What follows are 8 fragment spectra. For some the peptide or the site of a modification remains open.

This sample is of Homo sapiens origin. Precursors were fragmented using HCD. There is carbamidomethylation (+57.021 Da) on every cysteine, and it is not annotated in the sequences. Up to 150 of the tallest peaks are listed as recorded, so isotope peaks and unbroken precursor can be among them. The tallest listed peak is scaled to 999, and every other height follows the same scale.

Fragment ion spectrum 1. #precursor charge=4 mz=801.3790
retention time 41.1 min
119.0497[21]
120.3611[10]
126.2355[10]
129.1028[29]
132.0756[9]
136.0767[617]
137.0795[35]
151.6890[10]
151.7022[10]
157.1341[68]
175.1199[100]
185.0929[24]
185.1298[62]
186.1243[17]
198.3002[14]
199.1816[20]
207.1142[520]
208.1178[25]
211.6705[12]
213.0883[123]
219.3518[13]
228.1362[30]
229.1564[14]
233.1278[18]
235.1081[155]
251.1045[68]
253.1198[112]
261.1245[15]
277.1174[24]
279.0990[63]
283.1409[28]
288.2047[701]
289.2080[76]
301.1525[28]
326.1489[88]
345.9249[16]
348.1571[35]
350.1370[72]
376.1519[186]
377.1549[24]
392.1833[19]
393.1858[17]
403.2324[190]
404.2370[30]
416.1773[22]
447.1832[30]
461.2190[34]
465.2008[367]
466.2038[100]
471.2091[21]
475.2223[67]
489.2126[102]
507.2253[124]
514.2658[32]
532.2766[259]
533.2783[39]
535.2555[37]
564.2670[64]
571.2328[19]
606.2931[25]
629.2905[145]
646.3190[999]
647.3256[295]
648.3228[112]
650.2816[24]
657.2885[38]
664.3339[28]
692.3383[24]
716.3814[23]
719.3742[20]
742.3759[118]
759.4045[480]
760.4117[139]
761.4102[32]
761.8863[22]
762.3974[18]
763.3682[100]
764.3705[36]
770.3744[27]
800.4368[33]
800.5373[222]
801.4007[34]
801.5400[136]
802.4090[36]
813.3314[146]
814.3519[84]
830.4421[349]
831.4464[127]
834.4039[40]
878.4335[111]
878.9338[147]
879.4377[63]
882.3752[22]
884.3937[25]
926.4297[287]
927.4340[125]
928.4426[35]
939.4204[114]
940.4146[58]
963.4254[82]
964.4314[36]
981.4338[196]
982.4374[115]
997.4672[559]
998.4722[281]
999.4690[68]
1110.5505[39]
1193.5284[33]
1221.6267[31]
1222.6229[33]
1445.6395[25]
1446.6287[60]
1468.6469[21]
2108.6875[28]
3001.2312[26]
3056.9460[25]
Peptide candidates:
* SDGRFLRGYEQHAYDGKDYIALNEDLR with an M+1 precursor [low, 55%]
* SDGRFLRGYEQ[Deamidated]HAYDGKDYIALNEDLR [very low, 35%]
Either deamidation, or the instrument picked a heavier isotope.
Precursor neutral mass: 3201.487 Da (M+1 peak)
Fragment ions for the leading candidate: 136.0767 = imm(Y) | 137.0795 = imm(Y) isotope | 157.1341 = internal IA-CO | 175.1199 = y1 | 185.1298 = internal IA | 186.1243 = internal GK | 207.1142 = internal AY-CO | 208.1178 = internal AY-CO isotope | 228.1362 = internal LN | 235.1081 = internal AY | 251.1045 = internal YD-CO | 279.0990 = internal YD | 288.2047 = y2 | 289.2080 = y2 isotope | 301.1525 = internal DGK | 350.1370 = internal GYE | 392.1833 = internal DYI | 403.2324 = y3 | 404.2370 = y3 isotope | 416.1773 = internal DGKD | 466.2038 = internal EQHA | 514.2658 = y4-H2O | 532.2766 = y4 | 533.2783 = y4 isotope | 629.2905 = y5-NH3 | 646.3190 = y5 | 647.3256 = y5 isotope | 648.3228 = y5 2nd isotope | 742.3759 = y6-NH3 | 759.4045 = y6 | 760.4117 = y6 isotope | 761.4102 = y6 2nd isotope | 830.4421 = y7 | 831.4464 = y7 isotope | 834.4039 = y14-NH3(2+) | 878.4335 = y15(2+) | 878.9338 = y15(2+) isotope | 879.4377 = y15(2+) 2nd isotope | 1221.6267 = y10 | 1222.6229 = y10 isotope

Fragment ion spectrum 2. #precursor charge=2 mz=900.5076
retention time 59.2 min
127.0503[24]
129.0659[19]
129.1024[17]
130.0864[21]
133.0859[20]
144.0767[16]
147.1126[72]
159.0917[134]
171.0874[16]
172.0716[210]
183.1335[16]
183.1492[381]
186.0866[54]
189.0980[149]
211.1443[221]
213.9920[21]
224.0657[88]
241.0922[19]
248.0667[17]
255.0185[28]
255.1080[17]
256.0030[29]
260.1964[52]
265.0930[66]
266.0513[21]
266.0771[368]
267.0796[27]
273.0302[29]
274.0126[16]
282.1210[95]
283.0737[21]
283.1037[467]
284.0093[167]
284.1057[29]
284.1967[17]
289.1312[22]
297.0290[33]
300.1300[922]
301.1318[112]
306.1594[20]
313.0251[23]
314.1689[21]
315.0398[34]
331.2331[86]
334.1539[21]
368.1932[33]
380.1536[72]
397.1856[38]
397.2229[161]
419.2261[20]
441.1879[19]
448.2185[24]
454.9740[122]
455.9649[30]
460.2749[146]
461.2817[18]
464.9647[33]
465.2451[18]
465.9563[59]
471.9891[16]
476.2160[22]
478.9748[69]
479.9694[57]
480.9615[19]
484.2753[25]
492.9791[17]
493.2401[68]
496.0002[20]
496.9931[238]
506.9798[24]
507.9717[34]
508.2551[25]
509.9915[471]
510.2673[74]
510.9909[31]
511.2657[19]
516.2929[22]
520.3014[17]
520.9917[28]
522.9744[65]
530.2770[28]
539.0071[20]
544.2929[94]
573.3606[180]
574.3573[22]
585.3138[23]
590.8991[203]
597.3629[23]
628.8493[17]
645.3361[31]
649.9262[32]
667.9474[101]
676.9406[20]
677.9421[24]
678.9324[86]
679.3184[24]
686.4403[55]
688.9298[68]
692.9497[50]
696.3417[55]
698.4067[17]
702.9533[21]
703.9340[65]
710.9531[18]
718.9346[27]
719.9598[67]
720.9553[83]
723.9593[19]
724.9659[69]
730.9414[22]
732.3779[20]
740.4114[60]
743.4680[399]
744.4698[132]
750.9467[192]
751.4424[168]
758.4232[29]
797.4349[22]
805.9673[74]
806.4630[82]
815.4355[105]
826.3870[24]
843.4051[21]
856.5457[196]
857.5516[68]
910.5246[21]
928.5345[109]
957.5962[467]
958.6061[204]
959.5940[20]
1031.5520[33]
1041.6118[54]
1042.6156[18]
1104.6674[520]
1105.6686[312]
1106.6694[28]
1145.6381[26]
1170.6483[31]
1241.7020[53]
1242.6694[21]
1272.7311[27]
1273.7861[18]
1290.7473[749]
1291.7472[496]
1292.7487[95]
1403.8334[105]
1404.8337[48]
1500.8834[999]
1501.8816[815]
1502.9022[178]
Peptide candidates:
* NGQPIWFTLGILEALK [very high, 99%]
Elemental formula: C86H134N20O22; Bonds covered: 14 of 15; Precursor neutral mass: 1799.001 Da; Residues the ladder does not order: N1-G2
Fragment ions: 129.1024 = y1-H2O | 130.0864 = y1-NH3 | 144.0767 = a2 | 147.1126 = y1 | 159.0917 = imm(W) | 172.0716 = b2 | 183.1492 = internal PI-CO | 186.0866 = internal GQ | 211.1443 = internal PI | 260.1964 = y2 | 282.1210 = b3-H2O | 283.1037 = b3-NH3 | 284.1057 = b3-NH3 isotope | 284.1967 = internal LGI | 300.1300 = b3 | 301.1318 = b3 isotope | 306.1594 = internal WF-CO | 314.1689 = internal LEA | 331.2331 = y3 | 334.1539 = internal WF | 380.1536 = b4-NH3 | 397.1856 = b4 | 397.2229 = internal PIW | 419.2261 = internal FTLG | 460.2749 = y4 | 461.2817 = y4 isotope | 493.2401 = b5-NH3 | 510.2673 = b5 | 511.2657 = b5 isotope | 544.2929 = internal PIWF | 573.3606 = y5 | 645.3361 = internal PIWFT | 679.3184 = b6-NH3 | 686.4403 = y6 | 696.3417 = b6 | 743.4680 = y7 | 744.4698 = y7 isotope | 750.9467 = y13(2+) | 751.4424 = y13(2+) isotope | 758.4232 = internal PIWFTL | 805.9673 = y14-H2O(2+) | 806.4630 = y14-NH3(2+) | 826.3870 = b7-NH3 | 843.4051 = b7 | 856.5457 = y8 | 857.5516 = y8 isotope | 957.5962 = y9 | 958.6061 = y9 isotope | 1104.6674 = y10 | 1105.6686 = y10 isotope | 1106.6694 = y10 2nd isotope | 1272.7311 = y11-H2O | 1290.7473 = y11 | 1291.7472 = y11 isotope | 1292.7487 = y11 2nd isotope | 1403.8334 = y12 | 1404.8337 = y12 isotope | 1500.8834 = y13 | 1501.8816 = y13 isotope

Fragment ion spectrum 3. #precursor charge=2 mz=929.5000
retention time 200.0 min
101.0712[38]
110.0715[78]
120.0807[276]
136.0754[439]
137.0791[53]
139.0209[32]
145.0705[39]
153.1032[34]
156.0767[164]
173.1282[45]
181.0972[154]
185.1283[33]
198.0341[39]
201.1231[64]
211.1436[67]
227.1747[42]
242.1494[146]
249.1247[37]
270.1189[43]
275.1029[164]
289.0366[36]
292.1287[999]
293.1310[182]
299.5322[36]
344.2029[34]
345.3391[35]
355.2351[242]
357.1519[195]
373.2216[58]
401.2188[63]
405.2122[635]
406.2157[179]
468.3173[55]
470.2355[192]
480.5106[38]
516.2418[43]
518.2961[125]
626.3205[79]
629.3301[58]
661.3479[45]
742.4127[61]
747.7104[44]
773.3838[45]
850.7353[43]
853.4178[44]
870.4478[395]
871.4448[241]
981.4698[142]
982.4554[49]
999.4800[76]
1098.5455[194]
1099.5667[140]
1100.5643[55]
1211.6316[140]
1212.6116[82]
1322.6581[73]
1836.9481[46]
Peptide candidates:
* YQLLQLVEPFGVISNH with an M+1 precursor [high, 90%]
Elemental formula: C87H133N21O24; Bonds covered: 13 of 15; Precursor neutral mass: 1856.985 Da (M+1 peak); Residues the ladder does not order: Y1-Q2, G11-V12
Fragment ions: 101.0712 = imm(Q) | 110.0715 = imm(H) | 120.0807 = imm(F) | 136.0754 = imm(Y) | 137.0791 = imm(Y) isotope | 156.0767 = y1 | 173.1282 = internal IS-CO | 201.1231 = internal IS | 227.1747 = internal LL | 242.1494 = internal QL | 270.1189 = y2 | 275.1029 = b2-NH3 | 292.1287 = b2 | 293.1310 = b2 isotope | 355.2351 = internal QLL | 357.1519 = y3 | 401.2188 = internal PFGV | 405.2122 = b3 | 406.2157 = b3 isotope | 468.3173 = internal LLQL | 470.2355 = y4 | 518.2961 = b4 | 626.3205 = y6 | 629.3301 = b5-NH3 | 661.3479 = y12-H2O(2+) | 742.4127 = b6-NH3 | 773.3838 = y7 | 853.4178 = y8-NH3 | 870.4478 = y8 | 871.4448 = y8 isotope | 981.4698 = y9-H2O | 982.4554 = y9-NH3 | 999.4800 = y9 | 1098.5455 = y10 | 1211.6316 = y11 | 1322.6581 = y12-NH3

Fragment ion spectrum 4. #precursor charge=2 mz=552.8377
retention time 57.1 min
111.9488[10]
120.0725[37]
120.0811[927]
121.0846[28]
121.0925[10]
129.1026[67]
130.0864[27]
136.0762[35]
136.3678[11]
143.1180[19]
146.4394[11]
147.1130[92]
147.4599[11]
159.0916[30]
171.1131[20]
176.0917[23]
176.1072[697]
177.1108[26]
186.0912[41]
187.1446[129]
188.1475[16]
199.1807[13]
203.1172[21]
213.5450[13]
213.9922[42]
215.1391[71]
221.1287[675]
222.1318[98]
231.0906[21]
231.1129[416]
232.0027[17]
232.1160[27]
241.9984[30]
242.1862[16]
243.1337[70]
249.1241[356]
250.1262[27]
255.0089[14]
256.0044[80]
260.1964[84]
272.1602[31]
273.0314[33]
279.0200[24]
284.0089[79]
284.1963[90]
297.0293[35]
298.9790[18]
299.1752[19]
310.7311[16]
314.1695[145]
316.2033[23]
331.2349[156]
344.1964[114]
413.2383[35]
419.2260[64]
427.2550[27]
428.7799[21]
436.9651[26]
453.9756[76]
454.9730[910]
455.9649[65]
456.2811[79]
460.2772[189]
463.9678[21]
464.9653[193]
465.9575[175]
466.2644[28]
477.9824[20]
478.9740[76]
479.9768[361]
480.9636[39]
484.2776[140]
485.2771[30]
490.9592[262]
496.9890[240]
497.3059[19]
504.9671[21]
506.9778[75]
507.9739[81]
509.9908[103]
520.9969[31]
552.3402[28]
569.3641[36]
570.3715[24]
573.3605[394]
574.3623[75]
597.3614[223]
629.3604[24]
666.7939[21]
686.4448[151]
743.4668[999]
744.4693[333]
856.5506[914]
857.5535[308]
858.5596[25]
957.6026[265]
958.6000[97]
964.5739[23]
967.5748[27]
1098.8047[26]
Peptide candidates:
* FTLGILEALK [very high, 99%]
Elemental formula: C53H89N11O14; Bonds covered: 9 of 9; Precursor neutral mass: 1103.661 Da; Residues the ladder does not order: none
Fragment ions: 120.0811 = imm(F) | 121.0846 = imm(F) isotope | 129.1026 = y1-H2O | 130.0864 = y1-NH3 | 143.1180 = internal LG-CO | 147.1130 = y1 | 171.1131 = internal LG | 187.1446 = internal TL-CO | 188.1475 = internal TL-CO isotope | 215.1391 = internal TL | 221.1287 = a2 | 222.1318 = a2 isotope | 231.1129 = b2-H2O | 232.1160 = b2-H2O isotope | 242.1862 = y2-H2O | 243.1337 = internal LE | 249.1241 = b2 | 250.1262 = b2 isotope | 260.1964 = y2 | 272.1602 = internal TLG | 284.1963 = internal LGI | 314.1695 = internal LEA | 331.2349 = y3 | 344.1964 = b3-H2O | 413.2383 = internal GILE | 419.2260 = b4 | 427.2550 = internal ILEA | 428.7799 = y8(2+) | 460.2772 = y4 | 573.3605 = y5 | 574.3623 = y5 isotope | 686.4448 = y6 | 743.4668 = y7 | 744.4693 = y7 isotope | 856.5506 = y8 | 857.5535 = y8 isotope | 858.5596 = y8 2nd isotope | 957.6026 = y9 | 958.6000 = y9 isotope

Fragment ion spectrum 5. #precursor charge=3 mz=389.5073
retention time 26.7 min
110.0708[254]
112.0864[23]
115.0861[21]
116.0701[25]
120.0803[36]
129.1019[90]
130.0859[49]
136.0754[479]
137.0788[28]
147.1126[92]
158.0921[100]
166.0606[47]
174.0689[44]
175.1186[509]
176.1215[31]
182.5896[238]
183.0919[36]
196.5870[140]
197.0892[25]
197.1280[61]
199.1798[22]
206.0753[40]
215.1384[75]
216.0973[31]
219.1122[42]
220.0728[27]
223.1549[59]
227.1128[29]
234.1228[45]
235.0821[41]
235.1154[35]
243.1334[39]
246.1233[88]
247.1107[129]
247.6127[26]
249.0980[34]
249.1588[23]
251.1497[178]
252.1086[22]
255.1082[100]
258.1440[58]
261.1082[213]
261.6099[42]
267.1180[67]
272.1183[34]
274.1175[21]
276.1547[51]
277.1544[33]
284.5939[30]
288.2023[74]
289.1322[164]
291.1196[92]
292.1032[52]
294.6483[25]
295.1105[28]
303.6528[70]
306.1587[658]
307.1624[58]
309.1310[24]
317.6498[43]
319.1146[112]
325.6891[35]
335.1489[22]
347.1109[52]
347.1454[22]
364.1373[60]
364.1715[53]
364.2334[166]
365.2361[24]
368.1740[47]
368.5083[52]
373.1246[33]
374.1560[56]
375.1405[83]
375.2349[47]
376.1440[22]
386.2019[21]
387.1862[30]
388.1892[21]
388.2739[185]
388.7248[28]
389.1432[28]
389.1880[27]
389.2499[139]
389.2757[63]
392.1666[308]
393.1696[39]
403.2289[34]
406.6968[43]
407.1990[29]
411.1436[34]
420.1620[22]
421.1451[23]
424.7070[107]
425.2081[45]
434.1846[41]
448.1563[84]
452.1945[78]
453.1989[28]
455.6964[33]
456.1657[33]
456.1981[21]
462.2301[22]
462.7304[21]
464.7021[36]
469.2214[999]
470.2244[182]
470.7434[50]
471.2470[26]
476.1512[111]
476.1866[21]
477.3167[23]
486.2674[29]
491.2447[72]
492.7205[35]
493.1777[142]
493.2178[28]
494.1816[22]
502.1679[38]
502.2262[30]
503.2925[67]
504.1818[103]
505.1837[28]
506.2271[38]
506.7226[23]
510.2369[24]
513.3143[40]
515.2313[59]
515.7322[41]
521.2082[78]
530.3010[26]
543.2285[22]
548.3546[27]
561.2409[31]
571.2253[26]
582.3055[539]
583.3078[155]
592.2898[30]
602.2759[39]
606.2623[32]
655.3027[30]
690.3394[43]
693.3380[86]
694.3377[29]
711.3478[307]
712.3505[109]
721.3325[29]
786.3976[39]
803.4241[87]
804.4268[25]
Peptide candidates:
* M[Oxidation]GNHELYMR [very high, 99%]
Elemental formula: C48H75N15O15S2; Bonds covered: 7 of 8; Precursor neutral mass: 1165.500 Da; Residues the ladder does not order: G2-N3
Fragment ions: 110.0708 = imm(H) | 112.0864 = imm(R-NH3) | 136.0754 = imm(Y) | 137.0788 = imm(Y) isotope | 158.0921 = y1-NH3 | 175.1186 = y1 | 176.1215 = y1 isotope | 215.1384 = internal EL-CO | 220.0728 = b4-NH3(2+) | 235.1154 = y3(2+) | 243.1334 = internal EL | 249.1588 = internal LY-CO | 252.1086 = internal NH | 255.1082 = b3-CH4SO | 267.1180 = internal YM-CO | 277.1544 = internal LY | 284.5939 = b5-NH3(2+) | 289.1322 = y2-NH3 | 295.1105 = internal YM | 306.1587 = y2 | 307.1624 = y2 isotope | 309.1310 = internal GNH | 368.1740 = p-CH4SO(3+) | 368.5083 = p-CH4SO(3+) isotope | 392.1666 = b4-CH4SO | 393.1696 = b4-CH4SO isotope | 424.7070 = y6(2+) | 425.2081 = y6(2+) isotope | 452.1945 = y3-NH3 | 453.1989 = y3-NH3 isotope | 456.1657 = b4 | 469.2214 = y3 | 470.2244 = y3 isotope | 510.2369 = y8(2+) | 521.2082 = b5-CH4SO | 582.3055 = y4 | 583.3078 = y4 isotope | 693.3380 = y5-H2O | 694.3377 = y5-H2O isotope | 711.3478 = y5 | 712.3505 = y5 isotope

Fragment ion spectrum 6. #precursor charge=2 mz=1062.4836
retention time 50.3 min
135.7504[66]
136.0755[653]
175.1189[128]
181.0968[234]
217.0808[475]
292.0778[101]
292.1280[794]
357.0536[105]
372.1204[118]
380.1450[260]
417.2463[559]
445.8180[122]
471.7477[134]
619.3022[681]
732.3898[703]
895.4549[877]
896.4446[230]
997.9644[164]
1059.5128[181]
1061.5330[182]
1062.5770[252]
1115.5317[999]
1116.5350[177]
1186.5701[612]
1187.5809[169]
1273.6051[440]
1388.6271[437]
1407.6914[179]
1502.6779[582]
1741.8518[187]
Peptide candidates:
* SEYQLNDSAGYYLSDLER with an M+1 precursor [high, 90%]
Elemental formula: C92H135N23O35; Bonds covered: 12 of 17; Precursor neutral mass: 2122.953 Da (M+1 peak); Residues the ladder does not order: S1-E2, Q4-L5, G10-Y11, S14-D15, L16-E17
Fragment ions: 136.0755 = imm(Y) | 175.1189 = y1 | 217.0808 = b2 | 292.1280 = internal YQ | 380.1450 = b3 | 417.2463 = y3 | 619.3022 = y5 | 732.3898 = y6 | 895.4549 = y7 | 1115.5317 = y9 | 1116.5350 = y9 isotope | 1186.5701 = y10 | 1187.5809 = y10 isotope | 1273.6051 = y11 | 1388.6271 = y12 | 1502.6779 = y13

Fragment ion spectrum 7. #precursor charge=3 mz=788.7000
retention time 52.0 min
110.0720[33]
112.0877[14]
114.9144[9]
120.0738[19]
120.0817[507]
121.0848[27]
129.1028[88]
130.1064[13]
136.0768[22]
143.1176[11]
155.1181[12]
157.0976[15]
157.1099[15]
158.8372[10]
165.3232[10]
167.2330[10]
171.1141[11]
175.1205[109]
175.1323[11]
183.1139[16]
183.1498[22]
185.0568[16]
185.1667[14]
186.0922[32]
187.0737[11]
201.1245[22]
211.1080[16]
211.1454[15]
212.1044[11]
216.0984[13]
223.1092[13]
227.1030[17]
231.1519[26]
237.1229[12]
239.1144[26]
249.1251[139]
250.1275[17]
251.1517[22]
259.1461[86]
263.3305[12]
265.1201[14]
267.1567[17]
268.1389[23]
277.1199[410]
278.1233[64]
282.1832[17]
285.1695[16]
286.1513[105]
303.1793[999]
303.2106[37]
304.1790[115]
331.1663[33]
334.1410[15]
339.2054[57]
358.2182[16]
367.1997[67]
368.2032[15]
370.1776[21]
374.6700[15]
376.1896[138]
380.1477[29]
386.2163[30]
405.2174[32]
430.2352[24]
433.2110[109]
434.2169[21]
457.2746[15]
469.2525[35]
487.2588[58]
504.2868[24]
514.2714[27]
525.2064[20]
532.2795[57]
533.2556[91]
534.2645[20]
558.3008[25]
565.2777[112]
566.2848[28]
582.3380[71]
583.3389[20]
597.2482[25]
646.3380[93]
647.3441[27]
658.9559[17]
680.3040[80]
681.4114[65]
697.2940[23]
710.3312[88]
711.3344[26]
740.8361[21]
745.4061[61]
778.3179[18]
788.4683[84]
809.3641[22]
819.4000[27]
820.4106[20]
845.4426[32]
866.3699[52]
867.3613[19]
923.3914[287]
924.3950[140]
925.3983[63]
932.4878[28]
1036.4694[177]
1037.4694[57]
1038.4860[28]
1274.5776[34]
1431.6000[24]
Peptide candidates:
* GVFEVVATN[Deamidated]GDTHLGGEDFDQR [very high, 98%]
Elemental formula: C101H150N28O38; Bonds covered: 11 of 21; Precursor neutral mass: 2363.078 Da; Residues the ladder does not order: G1-V2, F3-E4, V6-D11, T12-H13, G16-E17, F19-D20
Fragment ions: 110.0720 = imm(H) | 112.0877 = imm(R-NH3) | 120.0817 = imm(F) | 121.0848 = imm(F) isotope | 129.1028 = a2 | 130.1064 = a2 isotope | 143.1176 = internal VA-CO | 157.0976 = b2 | 157.1099 = y1-H2O | 171.1141 = internal VA | 175.1205 = y1 | 187.0737 = internal GE | 239.1144 = internal TH | 249.1251 = internal FE-CO | 250.1275 = internal FE-CO isotope | 251.1517 = internal HL | 277.1199 = internal FE | 278.1233 = internal FE isotope | 285.1695 = y2-H2O | 303.1793 = y2 | 376.1896 = internal VFE | 405.2174 = a4 | 433.2110 = b4 | 434.2169 = b4 isotope | 504.2868 = a5 | 514.2714 = b5-H2O | 532.2795 = b5 | 565.2777 = y4 | 566.2848 = y4 isotope | 680.3040 = y5 | 866.3699 = y7 | 923.3914 = y8 | 924.3950 = y8 isotope | 925.3983 = y8 2nd isotope | 1036.4694 = y9 | 1037.4694 = y9 isotope | 1274.5776 = y11

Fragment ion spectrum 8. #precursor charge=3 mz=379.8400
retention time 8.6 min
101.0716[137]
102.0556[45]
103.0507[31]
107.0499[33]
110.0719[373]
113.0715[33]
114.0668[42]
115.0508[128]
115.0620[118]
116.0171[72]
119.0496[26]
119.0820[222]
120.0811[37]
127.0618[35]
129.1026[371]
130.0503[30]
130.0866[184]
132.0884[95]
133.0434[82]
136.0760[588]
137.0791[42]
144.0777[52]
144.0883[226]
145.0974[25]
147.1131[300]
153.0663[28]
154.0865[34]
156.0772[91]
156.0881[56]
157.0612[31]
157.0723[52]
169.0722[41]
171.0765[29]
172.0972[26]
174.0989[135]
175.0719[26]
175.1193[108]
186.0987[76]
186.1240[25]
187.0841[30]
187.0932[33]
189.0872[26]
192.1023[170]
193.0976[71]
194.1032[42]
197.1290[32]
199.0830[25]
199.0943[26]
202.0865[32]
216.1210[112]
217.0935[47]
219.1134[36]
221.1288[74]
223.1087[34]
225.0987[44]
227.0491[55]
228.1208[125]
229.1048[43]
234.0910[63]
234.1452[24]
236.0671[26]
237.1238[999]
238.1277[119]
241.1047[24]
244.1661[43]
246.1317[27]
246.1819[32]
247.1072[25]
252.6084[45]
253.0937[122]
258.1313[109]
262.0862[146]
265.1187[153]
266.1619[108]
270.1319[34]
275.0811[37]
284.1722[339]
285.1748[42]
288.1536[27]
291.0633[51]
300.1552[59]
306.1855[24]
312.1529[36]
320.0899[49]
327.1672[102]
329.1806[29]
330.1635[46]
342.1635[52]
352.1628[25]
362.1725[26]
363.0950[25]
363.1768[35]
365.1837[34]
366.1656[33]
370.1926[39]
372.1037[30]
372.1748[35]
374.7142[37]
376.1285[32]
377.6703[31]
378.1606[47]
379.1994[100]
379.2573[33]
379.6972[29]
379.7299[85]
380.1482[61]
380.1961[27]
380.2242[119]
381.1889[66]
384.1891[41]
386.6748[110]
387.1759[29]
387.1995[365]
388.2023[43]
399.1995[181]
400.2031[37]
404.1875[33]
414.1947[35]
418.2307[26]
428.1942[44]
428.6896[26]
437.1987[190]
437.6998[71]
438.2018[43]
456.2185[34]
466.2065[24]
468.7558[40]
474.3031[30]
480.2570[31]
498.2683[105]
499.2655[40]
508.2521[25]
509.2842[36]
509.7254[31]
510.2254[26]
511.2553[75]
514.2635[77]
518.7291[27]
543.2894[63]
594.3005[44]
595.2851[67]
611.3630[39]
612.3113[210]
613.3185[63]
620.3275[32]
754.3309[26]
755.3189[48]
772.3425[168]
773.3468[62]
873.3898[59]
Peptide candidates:
* TYTCNVDHK [very high, 99%]
Elemental formula: C47H72N14O17S; Bonds covered: 8 of 8; Precursor neutral mass: 1136.498 Da; Residues the ladder does not order: none
Fragment ions: 110.0719 = imm(H) | 129.1026 = y1-H2O | 130.0866 = y1-NH3 | 133.0434 = imm(C(cam)) | 136.0760 = imm(Y) | 137.0791 = imm(Y) isotope | 147.1131 = y1 | 225.0987 = internal DH-CO | 234.0910 = internal TC-CO | 237.1238 = a2 | 238.1277 = a2 isotope | 247.1072 = b2-H2O | 253.0937 = internal DH | 262.0862 = internal TC | 265.1187 = b2 | 266.1619 = y2-H2O | 275.0811 = internal CN | 284.1722 = y2 | 285.1748 = y2 isotope | 352.1628 = internal VDH | 366.1656 = b3 | 376.1285 = internal TCN | 377.6703 = y6-H2O(2+) | 378.1606 = y6-NH3(2+) | 381.1889 = y3-H2O | 386.6748 = y6(2+) | 387.1759 = y6(2+) isotope | 399.1995 = y3 | 400.2031 = y3 isotope | 428.1942 = y7-H2O(2+) | 428.6896 = y7-NH3(2+) | 437.1987 = y7(2+) | 437.6998 = y7(2+) isotope | 438.2018 = y7(2+) 2nd isotope | 466.2065 = internal NVDH | 480.2570 = y4-H2O | 498.2683 = y4 | 509.7254 = y8-H2O(2+) | 510.2254 = y8-H2O(2+) isotope | 518.7291 = y8(2+) | 594.3005 = y5-H2O | 595.2851 = y5-NH3 | 612.3113 = y5 | 613.3185 = y5 isotope | 754.3309 = y6-H2O | 755.3189 = y6-NH3 | 772.3425 = y6 | 773.3468 = y6 isotope | 873.3898 = y7